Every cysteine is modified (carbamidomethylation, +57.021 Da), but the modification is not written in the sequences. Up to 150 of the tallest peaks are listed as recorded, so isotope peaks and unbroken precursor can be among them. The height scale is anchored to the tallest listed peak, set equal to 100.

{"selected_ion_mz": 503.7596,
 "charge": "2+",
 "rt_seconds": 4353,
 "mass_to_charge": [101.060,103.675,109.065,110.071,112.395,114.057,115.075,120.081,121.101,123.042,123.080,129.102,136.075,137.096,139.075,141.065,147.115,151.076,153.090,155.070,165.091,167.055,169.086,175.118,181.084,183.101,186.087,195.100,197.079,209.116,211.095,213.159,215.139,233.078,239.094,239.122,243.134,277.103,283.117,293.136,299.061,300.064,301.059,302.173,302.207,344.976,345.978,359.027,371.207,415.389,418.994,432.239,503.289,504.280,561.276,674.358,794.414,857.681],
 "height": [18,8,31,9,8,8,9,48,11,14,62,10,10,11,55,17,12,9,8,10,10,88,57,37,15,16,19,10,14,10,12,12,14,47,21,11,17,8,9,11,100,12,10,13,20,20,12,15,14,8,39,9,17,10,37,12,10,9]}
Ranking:
1. ANFLEAWR | 0.90
Formula: C47H67N13O12; Calculated mass: 1005.5032 Da; Mass error: +1.4 ppm; Explained intensity: 14%; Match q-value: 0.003; Species: Phaeodactylum tricornutum
Peak assignments: {"175.118": "y1", "432.239": "y3", "561.276": "y4", "674.358": "y5", "186.087": "b2", "120.081": "imm F"}

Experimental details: Source organism: Phaeodactylum tricornutum. The proteins had been digested by trypsin. Instrument: Q Exactive HF (fragmentation by HCD).